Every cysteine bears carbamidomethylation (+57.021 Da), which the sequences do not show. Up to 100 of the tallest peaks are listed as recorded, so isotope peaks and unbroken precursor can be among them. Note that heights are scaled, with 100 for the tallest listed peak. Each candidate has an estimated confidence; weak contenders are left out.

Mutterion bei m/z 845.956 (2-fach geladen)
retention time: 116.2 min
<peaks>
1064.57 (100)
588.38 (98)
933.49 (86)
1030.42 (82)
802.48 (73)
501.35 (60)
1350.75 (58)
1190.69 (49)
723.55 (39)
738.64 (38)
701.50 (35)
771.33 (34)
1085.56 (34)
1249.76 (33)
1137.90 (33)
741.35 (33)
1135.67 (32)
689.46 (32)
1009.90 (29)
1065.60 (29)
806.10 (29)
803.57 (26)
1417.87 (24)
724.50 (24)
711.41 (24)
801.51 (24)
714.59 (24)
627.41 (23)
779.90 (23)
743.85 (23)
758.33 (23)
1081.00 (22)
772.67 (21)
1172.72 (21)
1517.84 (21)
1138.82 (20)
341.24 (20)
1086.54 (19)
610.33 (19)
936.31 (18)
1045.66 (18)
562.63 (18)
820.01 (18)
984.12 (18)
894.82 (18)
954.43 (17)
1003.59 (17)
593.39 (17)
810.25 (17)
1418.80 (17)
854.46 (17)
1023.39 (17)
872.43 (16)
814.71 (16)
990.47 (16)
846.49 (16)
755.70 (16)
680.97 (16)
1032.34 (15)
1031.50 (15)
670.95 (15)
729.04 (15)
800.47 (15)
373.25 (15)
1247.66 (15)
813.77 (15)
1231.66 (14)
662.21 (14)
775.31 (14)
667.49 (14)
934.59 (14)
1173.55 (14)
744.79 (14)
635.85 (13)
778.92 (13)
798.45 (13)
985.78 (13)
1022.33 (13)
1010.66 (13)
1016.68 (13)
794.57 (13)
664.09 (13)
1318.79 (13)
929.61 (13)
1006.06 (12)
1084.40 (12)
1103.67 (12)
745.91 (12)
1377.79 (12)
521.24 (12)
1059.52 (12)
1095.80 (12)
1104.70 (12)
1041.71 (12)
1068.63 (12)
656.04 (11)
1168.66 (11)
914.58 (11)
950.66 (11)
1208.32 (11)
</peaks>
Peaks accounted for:
m/z 373.25: y3
m/z 501.35: y5
m/z 588.38: y6
m/z 701.50: y7
m/z 802.48: y8
m/z 933.49: y9
m/z 1064.57: y10
m/z 1135.67: y11
m/z 1249.76: y12
m/z 1350.75: y13
m/z 341.24: b3
m/z 627.41: b6
m/z 758.33: b7
m/z 990.47: b9
m/z 1103.67: b10
m/z 1190.69: b11
m/z 1247.66: b12
m/z 1318.79: b13
m/z 1417.87: b14
m/z 1231.66: y12-18
m/z 610.33: b6-17
m/z 741.35: b7-17
m/z 872.43: b8-17
m/z 1085.56: b10-18
m/z 1172.72: b11-18
m/z 803.57: y8 13C
m/z 934.59: y9 13C
m/z 1065.60: y10 13C
m/z 1086.54: b10-18 13C
m/z 1173.55: b11-18 13C
m/z 1418.80: b14 13C
Possible identities:
1. NLLTNAMMTISGAVVR: 99%
Modified residues: none
Theoretical neutral mass: 1689.8906 Da

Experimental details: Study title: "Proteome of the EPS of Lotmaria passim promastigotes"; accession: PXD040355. Sample details: organism: Lotmaria passim; material: extracellular polymeric substances with extracellular vesicles from promastigotes; time: late-log phase; extract: 100,000 x g ultracentrifugation pellet, in-gel trypsin digest. Peptides were produced with trypsin as the protease. Acquired on LTQ Orbitrap Velos with CID. MS2 resolution: low (0.5 m/z tolerance).